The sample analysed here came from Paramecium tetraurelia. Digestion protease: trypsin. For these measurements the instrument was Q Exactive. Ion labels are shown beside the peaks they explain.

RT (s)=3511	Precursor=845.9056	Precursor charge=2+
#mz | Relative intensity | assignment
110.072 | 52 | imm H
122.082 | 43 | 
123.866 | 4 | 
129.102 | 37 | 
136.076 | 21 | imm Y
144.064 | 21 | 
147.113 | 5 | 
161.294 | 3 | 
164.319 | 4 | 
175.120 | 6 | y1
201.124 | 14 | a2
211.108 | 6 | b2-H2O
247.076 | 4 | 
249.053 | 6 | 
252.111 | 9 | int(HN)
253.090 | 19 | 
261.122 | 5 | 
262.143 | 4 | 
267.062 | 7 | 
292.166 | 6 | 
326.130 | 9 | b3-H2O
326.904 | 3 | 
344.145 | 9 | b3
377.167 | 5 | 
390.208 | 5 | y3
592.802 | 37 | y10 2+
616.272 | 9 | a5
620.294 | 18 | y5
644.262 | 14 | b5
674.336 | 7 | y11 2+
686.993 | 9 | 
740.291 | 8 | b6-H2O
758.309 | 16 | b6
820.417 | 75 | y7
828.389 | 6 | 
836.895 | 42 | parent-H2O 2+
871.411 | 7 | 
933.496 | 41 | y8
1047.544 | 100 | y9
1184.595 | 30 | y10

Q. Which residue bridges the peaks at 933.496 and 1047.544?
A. The spacing of 114.048 matches asparagine (N), whose residue mass is 114.043.

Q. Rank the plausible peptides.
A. EVDYHNISITENTR [very strong, 99%]